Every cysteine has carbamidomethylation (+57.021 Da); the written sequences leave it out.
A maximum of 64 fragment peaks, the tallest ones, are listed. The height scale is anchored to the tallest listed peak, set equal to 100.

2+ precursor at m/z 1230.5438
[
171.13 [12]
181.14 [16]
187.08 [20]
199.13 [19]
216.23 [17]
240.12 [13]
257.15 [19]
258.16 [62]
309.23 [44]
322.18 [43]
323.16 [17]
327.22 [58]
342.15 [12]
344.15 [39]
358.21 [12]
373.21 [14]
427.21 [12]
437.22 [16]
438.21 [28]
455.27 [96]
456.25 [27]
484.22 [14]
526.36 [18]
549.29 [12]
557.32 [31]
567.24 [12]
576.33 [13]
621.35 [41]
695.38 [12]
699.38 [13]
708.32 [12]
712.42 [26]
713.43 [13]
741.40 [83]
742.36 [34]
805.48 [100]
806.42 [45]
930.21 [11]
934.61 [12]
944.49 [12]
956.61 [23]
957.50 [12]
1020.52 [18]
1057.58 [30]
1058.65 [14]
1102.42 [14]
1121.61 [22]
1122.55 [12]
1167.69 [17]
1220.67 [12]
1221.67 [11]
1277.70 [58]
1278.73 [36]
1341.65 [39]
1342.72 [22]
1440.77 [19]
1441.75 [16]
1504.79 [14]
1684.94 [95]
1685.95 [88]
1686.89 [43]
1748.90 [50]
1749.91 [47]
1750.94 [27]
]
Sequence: DAAPTQQPFYGYTSQPSPSDM(ox)R
How sure: very strong
Share of listed intensity explained: 46%; Observed mass: 2459.073 Da; Order not fixed by the main ion series: D1-A2, P4-T5, P8-F9, G11-Y12, S14-Q15, P18-S19, M21-R22
Assigned peaks: 322.18 is y2 +M(ox)R; 437.22 is y3 +D; 621.35 is y5 +PS; 708.32 is y6 +S; 805.48 is y7 +P; 1020.52 is y9 +SQ; 1121.61 is y10 +T; 1341.65 is y12 +GY; 1504.79 is y13 +Y; 1748.90 is y15 +PF; 187.08 is b2 +DA; 258.16 is b3 +A; 456.25 is b5 +PT; 712.42 is b7 +QQ; 956.61 is b9 +PF; 1440.77 is b13; 930.21 is y16-H2O²⁺; 240.12 is b3-H2O; 438.21 is b5-H2O; 567.24 is b6-NH3; 695.38 is b7-NH3; 327.22 is a4; 1102.42 is b10-NH3 or y19²⁺; 713.43 is b7 iso1; 806.42 is y7 iso1; 957.50 is b9 iso1; 1122.55 is y10 iso1; 1342.72 is y12 iso1; 1441.75 is b13 iso1; 1749.91 is y15 iso1

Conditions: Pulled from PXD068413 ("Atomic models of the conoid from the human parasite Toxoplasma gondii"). Source species: Toxoplasma gondii. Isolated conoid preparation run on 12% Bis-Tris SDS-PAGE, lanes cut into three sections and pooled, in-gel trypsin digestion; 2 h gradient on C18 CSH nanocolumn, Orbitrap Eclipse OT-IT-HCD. The protein sample was treated with trypsin for digestion. The mass spectrometer used for acquisition was Orbitrap Eclipse. Fragment m/z values are accurate only to about 0.5.